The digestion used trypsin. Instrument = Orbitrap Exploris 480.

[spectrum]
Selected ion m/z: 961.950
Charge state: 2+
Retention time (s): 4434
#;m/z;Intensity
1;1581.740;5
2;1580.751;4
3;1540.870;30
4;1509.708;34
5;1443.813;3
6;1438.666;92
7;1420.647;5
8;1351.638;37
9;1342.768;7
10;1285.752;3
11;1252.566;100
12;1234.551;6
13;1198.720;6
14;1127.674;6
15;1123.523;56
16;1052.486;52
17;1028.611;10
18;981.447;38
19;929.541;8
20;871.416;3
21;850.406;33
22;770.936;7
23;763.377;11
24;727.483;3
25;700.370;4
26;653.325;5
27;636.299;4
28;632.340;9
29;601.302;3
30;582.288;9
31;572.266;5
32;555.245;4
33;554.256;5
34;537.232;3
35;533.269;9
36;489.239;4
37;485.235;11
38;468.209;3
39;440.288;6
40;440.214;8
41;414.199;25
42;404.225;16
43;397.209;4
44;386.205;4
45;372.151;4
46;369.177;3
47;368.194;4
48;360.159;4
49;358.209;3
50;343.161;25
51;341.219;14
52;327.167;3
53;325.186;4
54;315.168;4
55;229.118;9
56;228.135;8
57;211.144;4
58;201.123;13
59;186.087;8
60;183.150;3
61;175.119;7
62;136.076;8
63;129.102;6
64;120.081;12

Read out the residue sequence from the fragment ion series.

The precursor has m/z 961.950 and charge 2+, which gives a neutral mass of 1921.885 Da.

Start at 19.018 (water plus a proton) and follow the y series from the C-terminus:
y1 175.119: +156.101 = R
y(n) 404.225: +229.106 = maybe Q + T; order not shown
y(n) 533.269: +129.044 = E
y(n) 632.340: +99.071 = V
y(n) 763.377: +131.037 = M
y(n) 850.406: +87.029 = S
y(n) 981.447: +131.041 = M
y(n) 1052.486: +71.039 = A
y(n) 1123.523: +71.037 = A
y(n) 1252.566: +129.043 = E
y(n) 1351.638: +99.072 = V
y(n) 1438.666: +87.028 = S
y(n) 1509.708: +71.042 = A
y(n) 1580.751: +71.043 = A
MH+ minus the last y ion: 342.14 = an unassigned stretch

b series | from N-terminus | start H+ (1.007):
b2 229.118: +228.111 = maybe D + L/I, or E + V, or M + P; order not shown
b3 343.161: +114.043 = N
b4 414.199: +71.038 = A
b5 485.235: +71.036 = A
b6 572.266: +87.031 = S
b(n) 871.416: +299.150 = maybe L/I + W; order not shown

The steps fix <gap 228.111>NAASVEAAMSMVE<gap 229.106>R, where a mass stands for residues that they leave open.

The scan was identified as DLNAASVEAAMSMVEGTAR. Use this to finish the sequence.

DL accounts for the 228.111 gap (calc. 228.111).
GTA accounts for the 229.106 gap (calc. 229.106).
Calculated mass 1921.887 Da; observed 1921.885 Da.

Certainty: 99%
Assignments: 175.119 is y1; 186.087 is internal NA; 201.123 is a2; 228.135 is internal LN; 229.118 is b2; 315.168 is a3; 343.161 is b3; 360.159 is internal MVE; 386.205 is a4; 404.225 is y4; 414.199 is b4; 468.209 is b5-NH3; 485.235 is b5; 533.269 is y5; 554.256 is b6-H2O; 555.245 is b6-NH3; 572.266 is b6; 632.340 is y6; 653.325 is b7-H2O; 763.377 is y7; 850.406 is y8; 871.416 is b9; 981.447 is y9; 1052.486 is y10; 1123.523 is y11; 1234.551 is y12-H2O; 1252.566 is y12; 1351.638 is y13; 1420.647 is y14-H2O; 1438.666 is y14; 1509.708 is y15; 1580.751 is y16